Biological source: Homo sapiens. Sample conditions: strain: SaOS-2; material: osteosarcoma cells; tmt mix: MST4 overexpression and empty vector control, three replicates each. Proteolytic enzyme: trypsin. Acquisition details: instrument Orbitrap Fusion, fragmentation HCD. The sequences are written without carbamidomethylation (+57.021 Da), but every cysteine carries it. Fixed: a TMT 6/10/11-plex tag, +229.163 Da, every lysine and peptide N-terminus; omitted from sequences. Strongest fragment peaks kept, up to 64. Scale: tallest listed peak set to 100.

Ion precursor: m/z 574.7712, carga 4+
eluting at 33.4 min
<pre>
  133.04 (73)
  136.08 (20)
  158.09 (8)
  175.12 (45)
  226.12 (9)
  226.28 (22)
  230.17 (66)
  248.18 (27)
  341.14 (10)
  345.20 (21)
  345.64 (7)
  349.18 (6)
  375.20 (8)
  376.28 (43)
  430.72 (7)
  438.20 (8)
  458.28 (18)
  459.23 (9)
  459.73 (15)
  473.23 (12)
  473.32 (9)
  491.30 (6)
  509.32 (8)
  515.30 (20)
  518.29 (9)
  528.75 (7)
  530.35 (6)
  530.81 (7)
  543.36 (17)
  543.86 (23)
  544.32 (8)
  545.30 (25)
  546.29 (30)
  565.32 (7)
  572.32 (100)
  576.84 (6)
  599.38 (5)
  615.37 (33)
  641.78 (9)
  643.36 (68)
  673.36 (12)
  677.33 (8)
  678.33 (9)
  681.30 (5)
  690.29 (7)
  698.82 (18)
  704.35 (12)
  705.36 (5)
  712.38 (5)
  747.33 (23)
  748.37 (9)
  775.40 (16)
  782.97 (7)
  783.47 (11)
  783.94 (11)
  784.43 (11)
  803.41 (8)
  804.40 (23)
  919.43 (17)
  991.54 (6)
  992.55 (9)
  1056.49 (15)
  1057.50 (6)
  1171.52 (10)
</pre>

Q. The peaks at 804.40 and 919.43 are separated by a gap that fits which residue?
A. The residue mass of aspartate (D) is 115.03, which matches the gap of 115.03.

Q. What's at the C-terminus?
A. R = arginine.

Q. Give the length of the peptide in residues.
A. 19 residues.

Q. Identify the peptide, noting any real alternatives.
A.
#1 DLGGACPPQDHDMQGLAER: high, 99%

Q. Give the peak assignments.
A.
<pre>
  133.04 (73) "immonium C(cam)"
  136.08 (20) "?"
  158.09 (8) "y1-NH3"
  175.12 (45) "y1"
  226.12 (9) "int PQ"
  226.28 (22) "?"
  230.17 (66) "tag ion"
  248.18 (27) "?"
  341.14 (10) "int PQD"
  345.20 (21) "b1"
  345.64 (7) "?"
  349.18 (6) "?"
  375.20 (8) "y3"
  376.28 (43) "?"
  430.72 (7) "?"
  438.20 (8) "int PPQD"
  458.28 (18) "b2"
  459.23 (9) "?"
  459.73 (15) "?"
  473.23 (12) "?"
  473.32 (9) "?"
  491.30 (6) "?"
  509.32 (8) "?"
  515.30 (20) "b3"
  518.29 (9) "?"
  528.75 (7) "y9²⁺"
  530.35 (6) "?"
  530.81 (7) "?"
  543.36 (17) "?"
  543.86 (23) "?"
  544.32 (8) "?"
  545.30 (25) "y5"
  546.29 (30) "?"
  565.32 (7) "?"
  572.32 (100) "b4"
  576.84 (6) "?"
  599.38 (5) "?"
  615.37 (33) "a5"
  641.78 (9) "y11-NH3²⁺"
  643.36 (68) "b5"
  673.36 (12) "y6"
  677.33 (8) "?"
  678.33 (9) "?"
  681.30 (5) "?"
  690.29 (7) "y12-NH3²⁺"
  698.82 (18) "y12²⁺"
  704.35 (12) "?"
  705.36 (5) "?"
  712.38 (5) "?"
  747.33 (23) "y13²⁺"
  748.37 (9) "?"
  775.40 (16) "a6"
  782.97 (7) "?"
  783.47 (11) "?"
  783.94 (11) "?"
  784.43 (11) "?"
  803.41 (8) "b6"
  804.40 (23) "y7"
  919.43 (17) "y8"
  991.54 (6) "?"
  992.55 (9) "?"
  1056.49 (15) "y9"
  1057.50 (6) "?"
  1171.52 (10) "y10"
</pre>